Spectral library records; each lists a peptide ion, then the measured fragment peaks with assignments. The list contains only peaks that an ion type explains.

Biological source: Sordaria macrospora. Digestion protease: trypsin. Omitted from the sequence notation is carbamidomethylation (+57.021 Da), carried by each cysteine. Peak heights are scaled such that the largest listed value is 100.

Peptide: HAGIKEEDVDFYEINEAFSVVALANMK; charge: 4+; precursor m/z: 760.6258
1533.670 , 100.0 <b13>
1889.852 , 86.8 <b16>
746.423 , 77.0 <y7>
647.356 , 50.1 <y6>
932.522 , 47.1 <y9>
1079.593 , 34.3 <y10>
1241.573 , 34.0 <b11>
576.316 , 30.9 <y5>
1646.767 , 29.0 <b14>
1760.813 , 28.4 <b15>
1404.645 , 28.2 <b12>
1960.889 , 27.1 <b17>
463.233 , 26.3 <y4>
845.493 , 23.9 <y8>
392.196 , 22.4 <y3>
1094.515 , 22.0 <b10>
244.092 , 19.3 <int NE>
2176.958 , 19.0 <b19-H2O>
1150.627 , 11.5 <y11>
1515.675 , 10.1 <b13-H2O>
226.082 , 9.1 <int NE-H2O>
880.411 , 8.5 <b8>
379.208 , 8.5 <b4>
979.476 , 8.4 <b9>
293.113 , 8.3 <int YE>
1505.683 , 7.7 <a13>
1618.769 , 7.2 <a14>
315.129 , 7.1 <int NEA>
228.135 , 7.0 <int IN>
1386.623 , 6.6 <b12-H2O>
278.154 , 6.5 <y2>
375.171 , 5.3 <y3-NH3>
357.175 , 5.2 <int EIN>
235.107 , 4.7 <int FS>
299.171 , 3.9 <int LAN>
1279.664 , 3.4 <y12>
872.404 , 3.1 <b15-NH3++>
297.119 , 3.1 <int NEA-H2O>
936.919 , 2.4 <b16-NH3++>
216.097 , 2.4 <int NE-CO>
370.209 , 2.4 <int ALAN>
490.247 , 2.4 <b9++>
263.103 , 2.2 <int DF>
1223.571 , 2.2 <b11-H2O>
1224.557 , 2.2 <b11-NH3>
446.206 , 2.2 <y4-NH3>
511.901 , 2.0 <b13+++>
284.196 , 2.0 <int VAL>
559.291 , 1.9 <y5-NH3>
406.195 , 1.8 <int YEI>
538.752 , 1.7 <b10-H2O++>
951.489 , 1.6 <a9>
612.280 , 1.6 <b11-H2O++>
339.164 , 1.4 <int EIN-H2O>
286.177 , 1.3 <int SVV>
440.180 , 1.3 <int FYE>
630.320 , 1.1 <y6-NH3>
Confidence: 0.99